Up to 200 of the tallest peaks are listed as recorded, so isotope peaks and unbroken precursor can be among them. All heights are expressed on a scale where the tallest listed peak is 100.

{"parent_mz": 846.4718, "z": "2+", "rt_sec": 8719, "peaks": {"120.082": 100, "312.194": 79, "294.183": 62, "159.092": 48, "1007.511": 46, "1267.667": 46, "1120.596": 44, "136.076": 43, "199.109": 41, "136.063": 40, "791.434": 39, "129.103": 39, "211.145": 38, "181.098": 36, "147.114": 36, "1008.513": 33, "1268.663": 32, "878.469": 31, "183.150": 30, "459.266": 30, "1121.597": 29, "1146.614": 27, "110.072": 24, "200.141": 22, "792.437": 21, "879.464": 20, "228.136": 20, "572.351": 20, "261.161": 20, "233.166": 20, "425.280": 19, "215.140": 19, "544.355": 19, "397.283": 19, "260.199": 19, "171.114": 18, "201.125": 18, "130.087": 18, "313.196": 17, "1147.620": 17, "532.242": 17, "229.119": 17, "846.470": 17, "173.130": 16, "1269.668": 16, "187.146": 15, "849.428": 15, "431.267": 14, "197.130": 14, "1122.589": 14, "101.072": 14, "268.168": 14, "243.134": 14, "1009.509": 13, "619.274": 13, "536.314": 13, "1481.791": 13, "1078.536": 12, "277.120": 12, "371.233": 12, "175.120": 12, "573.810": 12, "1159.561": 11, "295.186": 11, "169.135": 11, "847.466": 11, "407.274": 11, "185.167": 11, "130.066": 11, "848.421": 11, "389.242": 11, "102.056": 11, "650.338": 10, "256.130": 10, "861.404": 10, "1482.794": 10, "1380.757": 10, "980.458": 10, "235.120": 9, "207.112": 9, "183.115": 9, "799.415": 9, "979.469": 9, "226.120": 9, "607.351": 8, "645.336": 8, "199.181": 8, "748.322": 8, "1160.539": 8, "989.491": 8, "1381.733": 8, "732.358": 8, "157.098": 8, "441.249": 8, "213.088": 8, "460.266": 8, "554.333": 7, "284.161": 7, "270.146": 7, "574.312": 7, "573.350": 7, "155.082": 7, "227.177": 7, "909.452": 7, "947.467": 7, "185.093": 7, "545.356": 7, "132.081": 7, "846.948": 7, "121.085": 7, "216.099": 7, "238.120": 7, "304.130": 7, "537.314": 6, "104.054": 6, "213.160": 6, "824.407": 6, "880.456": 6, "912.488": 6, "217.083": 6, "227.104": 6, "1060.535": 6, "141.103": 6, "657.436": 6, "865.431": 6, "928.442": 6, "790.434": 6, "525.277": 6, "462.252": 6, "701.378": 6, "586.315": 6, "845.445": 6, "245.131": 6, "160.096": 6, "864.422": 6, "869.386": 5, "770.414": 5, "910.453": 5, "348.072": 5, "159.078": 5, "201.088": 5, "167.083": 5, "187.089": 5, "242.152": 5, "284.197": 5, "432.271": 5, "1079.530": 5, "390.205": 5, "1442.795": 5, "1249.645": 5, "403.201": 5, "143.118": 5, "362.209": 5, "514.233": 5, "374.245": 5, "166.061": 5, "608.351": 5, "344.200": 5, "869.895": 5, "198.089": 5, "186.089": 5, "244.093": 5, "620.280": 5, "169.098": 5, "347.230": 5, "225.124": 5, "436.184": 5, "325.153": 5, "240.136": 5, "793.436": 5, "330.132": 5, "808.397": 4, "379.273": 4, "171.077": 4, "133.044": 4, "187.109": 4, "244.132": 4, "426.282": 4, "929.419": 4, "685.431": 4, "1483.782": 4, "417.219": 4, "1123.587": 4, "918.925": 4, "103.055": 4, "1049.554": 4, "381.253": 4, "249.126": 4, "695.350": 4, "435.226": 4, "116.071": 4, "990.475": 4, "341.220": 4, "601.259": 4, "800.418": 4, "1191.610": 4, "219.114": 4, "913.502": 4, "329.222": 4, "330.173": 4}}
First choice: LPTLFIESPSAFEIK
Match confidence: firm
Molecular formula: C81H126N16O23 | Error: +6.4 ppm | Explained intensity: 46% | Bonds covered: 12 of 14 | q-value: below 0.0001 | Measured neutral mass: 1690.929 Da | Residues the ladder does not order: L1-P2, P9-S10
Labelled peaks:
- 102.06: imm(E)
- 120.08: imm(F)
- 121.09: imm(F) M+1
- 129.10: y1-H2O+
- 130.09: y1-NH3+
- 147.11: y1+
- 183.15: a2+
- 211.15: b2+
- 238.12: int(PSA-H2O)
- 256.13: int(PSA)
- 260.20: y2+
- 284.20: a3+
- 294.18: b3-H2O+
- 295.19: b3-H2O+ M+1
- 312.19: b3+
- 313.20: b3+ M+1
- 344.20: int(TLF-H2O)
- 362.21: int(TLF)
- 371.23: y3-H2O+
- 374.25: int(LFI)
- 389.24: y3+
- 390.21: int(FIE)
- 397.28: a4+
- 403.20: int(PSAF)
- 425.28: b4+
- 426.28: b4+ M+1
- 459.27: int(PTLF)
- 460.27: int(PTLF) M+1
- 532.24: int(PSAFE)
- 536.31: y4+
- 537.31: y4+ M+1
- 544.36: a5+
- 545.36: a5+ M+1
- 554.33: b5-H2O+
- 572.35: b5+
- 573.35: b5+ M+1
- 607.35: y5+
- 608.35: y5+ M+1
- 657.44: a6+
- 685.43: b6+
- 791.43: y7+
- 792.44: y7+ M+1
- 793.44: y7+ M+2
- 846.47: prec++
- 878.47: y8+
- 1007.51: y9+
- 1008.51: y9+ M+1
- 1009.51: y9+ M+2
- 1120.60: y10+
- 1121.60: y10+ M+1
- 1249.65: y11-H2O+
- 1267.67: y11+
- 1268.66: y11+ M+1
- 1269.67: y11+ M+2
- 1380.76: y12+
- 1481.79: y13+
- 1482.79: y13+ M+1

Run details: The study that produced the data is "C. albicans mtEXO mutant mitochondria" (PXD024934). Biological source: Candida albicans. Experimental condition: material: isolated mitochondria; extract: FASP trypsin digest. Digestion enzyme: trypsin. Setup: LTQ Orbitrap Elite, HCD.